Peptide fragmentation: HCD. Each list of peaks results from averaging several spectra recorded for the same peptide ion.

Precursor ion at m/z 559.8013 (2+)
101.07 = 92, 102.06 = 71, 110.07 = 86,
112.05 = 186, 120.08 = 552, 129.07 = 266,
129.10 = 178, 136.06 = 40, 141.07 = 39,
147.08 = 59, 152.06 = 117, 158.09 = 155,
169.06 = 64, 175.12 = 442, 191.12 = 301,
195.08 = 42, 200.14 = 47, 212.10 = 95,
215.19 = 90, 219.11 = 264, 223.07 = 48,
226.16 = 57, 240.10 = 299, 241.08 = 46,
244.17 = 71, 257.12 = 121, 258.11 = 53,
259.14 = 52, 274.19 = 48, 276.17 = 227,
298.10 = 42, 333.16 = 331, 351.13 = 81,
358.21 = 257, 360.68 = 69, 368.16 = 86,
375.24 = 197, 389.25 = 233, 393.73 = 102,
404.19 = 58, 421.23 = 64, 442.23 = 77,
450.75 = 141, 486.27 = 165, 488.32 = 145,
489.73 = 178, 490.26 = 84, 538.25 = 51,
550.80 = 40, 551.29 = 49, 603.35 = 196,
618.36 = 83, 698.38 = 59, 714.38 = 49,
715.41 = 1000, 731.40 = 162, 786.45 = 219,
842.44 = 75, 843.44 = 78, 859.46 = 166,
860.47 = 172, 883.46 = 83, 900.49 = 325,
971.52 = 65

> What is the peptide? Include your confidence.
FANAPKDTVR
Match probability: 99%

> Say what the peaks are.
120.08 imm. F, 158.09 y1-NH3, 175.12 y1, 191.12 a2, 219.11 b2, 226.16 int(PK), 257.12 int(ANA), 274.19 y2, 333.16 b3, 358.21 y6²⁺, 375.24 y3, 393.73 y7²⁺, 404.19 b4, 442.23 y8-NH3²⁺, 450.75 y8²⁺, 486.27 y9²⁺, 490.26 y4, 550.80 parent-H2O²⁺, 551.29 parent-NH3²⁺, 618.36 y5, 698.38 y6-NH3, 715.41 y6, 786.45 y7, 883.46 y8-NH3, 900.49 y8, 971.52 y9

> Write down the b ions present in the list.
b2, b3 and b4.